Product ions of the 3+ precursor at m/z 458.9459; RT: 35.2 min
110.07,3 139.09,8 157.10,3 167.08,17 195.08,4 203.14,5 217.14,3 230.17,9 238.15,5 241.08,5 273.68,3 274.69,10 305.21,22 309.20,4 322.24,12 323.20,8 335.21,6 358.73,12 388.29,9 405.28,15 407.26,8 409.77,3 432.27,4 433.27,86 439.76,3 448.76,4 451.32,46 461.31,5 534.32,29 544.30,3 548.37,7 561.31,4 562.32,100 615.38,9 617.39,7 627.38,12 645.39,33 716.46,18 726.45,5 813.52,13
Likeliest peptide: (tmtpro)-EQPPAPK(tmtpro)
Estimated confidence: 90%
Chemical formula: C50[13C]14H105N11[15N]4O17
Matched intensity: 48%
Cleavages seen: 4 of 6
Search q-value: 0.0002
Observed mass: 1373.816 Da
Ions assigned: 274.69: y2^2; 305.21: whole tag; 358.73: y4^2; 407.26: y5^2; 451.32: y1; 534.32: a2; 544.30: b2-H2O; 548.37: y2; 562.32: b2; 716.46: y4; 813.52: y5

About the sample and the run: Sample origin: Homo sapiens. Conditions of this sample: strain: HEC-50B; material: cells; time: 12 days culture; extract: phosphopeptides (Fe-NTA enrichment); mixed conditions: wild type and MAPK14 knockout, 2D monolayer and 3D spheroid; fraction: 4. The proteins were cleaved with trypsin. Spectra from Orbitrap Exploris 480, fragmentation method HCD.